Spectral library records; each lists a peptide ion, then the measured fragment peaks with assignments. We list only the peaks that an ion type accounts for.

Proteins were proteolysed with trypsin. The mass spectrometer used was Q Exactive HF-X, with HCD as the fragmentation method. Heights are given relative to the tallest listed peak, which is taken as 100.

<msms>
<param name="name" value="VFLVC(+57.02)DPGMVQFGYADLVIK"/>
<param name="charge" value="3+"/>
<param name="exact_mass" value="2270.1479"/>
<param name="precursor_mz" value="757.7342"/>
<mass_to_charge>101.073 104.055 120.083 129.104 136.078 147.115 185.168 200.142 201.126 213.163 219.152 228.137 229.121 247.148 260.201 328.189 359.270 360.232 375.137 385.196 513.255 568.317 587.388 658.418 734.364 821.486 878.510 888.435 1019.489 1025.581 1118.552 1136.616 1153.641</mass_to_charge>
<I>22 51 100 14 42 33 17 21 39 17 27 45 74 59 25 22 13 42 36 14 12 19 17 26 21 25 84 40 62 58 14 16 15</I>
<label>"Imm-Q" "Imm-M" "Imm-F" "y1-H2O" "Imm-Y" "y1" "LV-CO internal" "VQ-CO internal" "DL-CO internal" "LV internal" "a2" "VQ internal" "DL internal" "b2" "y2" "DLV internal" "y3" "b3" "VC(+57.02)D internal" "PGMV internal" "PGMVQ internal" "y10-H2O²⁺" "y5" "y6" "b6" "y7" "y8" "b8" "b9" "y9" "b10" "y10-NH3" "y10"</label>
</msms>
Assignment confidence: 0.99

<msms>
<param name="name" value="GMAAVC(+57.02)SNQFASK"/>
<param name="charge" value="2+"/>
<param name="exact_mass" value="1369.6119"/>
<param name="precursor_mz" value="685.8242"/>
<mass_to_charge>129.104 130.088 143.084 143.120 147.115 161.077 171.115 189.072 234.148 242.153 260.110 303.152 305.186 331.147 402.224 430.218 452.255 471.217 520.750 694.361 781.393 924.399 941.426 1040.498 1111.534 1182.574</mass_to_charge>
<I>12 6 6 8 15 26 6 48 17 6 81 17 13 56 12 10 14 16 7 10 35 8 100 47 21 12</I>
<label>"y1-H2O" "y1-NH3" "AA internal" "AV-CO internal" "y1" "a2" "AV internal" "b2" "y2" "AAV internal" "b3" "a4" "y3" "b4" "a5" "b5" "y4" "y8²⁺" "y9²⁺" "y6" "y7" "y8-NH3" "y8" "y9" "y10" "y11"</label>
</msms>
Assignment confidence: 0.99

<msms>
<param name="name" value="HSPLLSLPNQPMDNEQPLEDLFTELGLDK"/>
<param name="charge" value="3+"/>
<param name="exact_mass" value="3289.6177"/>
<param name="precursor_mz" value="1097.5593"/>
<mass_to_charge>101.073 110.073 147.115 183.152 211.147 212.106 225.101 262.143 344.132 375.228 432.251 435.241 455.221 458.176 520.331 530.316 544.306 545.336 548.327 587.220 617.349 635.359 674.380 683.291 715.276 720.451 730.434 745.403 748.445 775.429 800.428 837.411 922.499 959.544 1035.584 1069.594 1087.603 1094.032 1102.544 1150.615 1263.614 1272.119 1279.658 1315.698 1392.746 1430.722 1489.799 1600.835 1617.862 1801.891</mass_to_charge>
<I>6 8 9 17 14 13 35 19 10 7 44 16 19 7 7 14 6 24 37 20 25 20 15 14 32 15 87 48 88 33 13 7 35 14 18 9 71 7 20 26 6 21 24 7 9 7 100 7 6 10</I>
<label>"Imm-Q" "Imm-H" "y1" "PL-CO internal" "PL internal" "PN internal" "b2" "y2" "PMD internal" "y3" "y4" "b4" "PLED internal" "PMDN internal" "a5" "b5-H2O" "b10²⁺" "y5" "b5" "PMDNE internal" "b6-H2O" "b6" "y6" "PNQPMD internal" "PMDNEQ internal" "a7" "b7-H2O" "y13²⁺" "b7" "y7" "y14-H2O²⁺" "b15²⁺" "y8" "b9" "y9" "b10-H2O" "b10" "y19-NH3²⁺" "y19²⁺" "y10" "y22-NH3²⁺" "y22²⁺" "y11" "b12" "y12" "b13" "y13" "y14-NH3" "y14" "b16"</label>
</msms>
Assignment confidence: 0.99

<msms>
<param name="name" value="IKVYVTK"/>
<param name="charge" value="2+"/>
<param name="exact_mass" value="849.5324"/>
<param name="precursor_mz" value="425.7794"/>
<mass_to_charge>129.104 130.088 136.077 147.115 242.190 248.164 347.233 360.723 369.237 487.295 510.300 609.369 737.469</mass_to_charge>
<I>100 18 14 35 6 13 6 5 10 5 9 32 14</I>
<label>"y1-H2O" "y1-NH3" "Imm-Y" "y1" "b2" "y2" "y3" "y6-NH3²⁺" "y6²⁺" "b4-NH3" "y4" "y5" "y6"</label>
</msms>
Assignment confidence: 0.99

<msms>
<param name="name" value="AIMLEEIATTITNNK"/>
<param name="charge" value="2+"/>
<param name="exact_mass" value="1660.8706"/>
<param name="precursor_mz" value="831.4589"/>
<mass_to_charge>104.055 129.104 147.115 157.136 185.131 197.131 215.142 217.140 243.136 245.135 259.096 261.159 314.176 316.173 372.181 374.179 375.204 401.262 429.259 443.221 459.224 476.252 503.224 530.306 558.304 589.338 659.352 669.340 687.347 690.387 791.435 800.437 844.464 845.450 862.474 975.561 1104.604 1215.636 1233.649 1346.733 1477.782</mass_to_charge>
<I>35 19 12 53 86 6 15 39 17 33 9 19 9 98 22 22 30 10 20 8 9 78 19 7 18 25 8 6 35 33 60 12 8 9 100 46 52 9 53 22 11</I>
<label>"Imm-M" "y1-H2O" "y1" "a2" "b2" "TI-H2O internal" "TI internal" "IM-CO internal" "LE internal" "IM internal" "EE internal" "y2" "EIA internal" "b3" "LEE internal" "MLE internal" "y3" "a4" "b4" "EEIA internal" "y4-NH3" "y4" "MLEE internal" "a5" "b5" "y5" "a6" "b6-H2O" "b6" "y6" "y7" "b7" "y8-H2O" "y8-NH3" "y8" "y9" "y10" "y11-H2O" "y11" "y12" "y13"</label>
</msms>
Assignment confidence: 0.90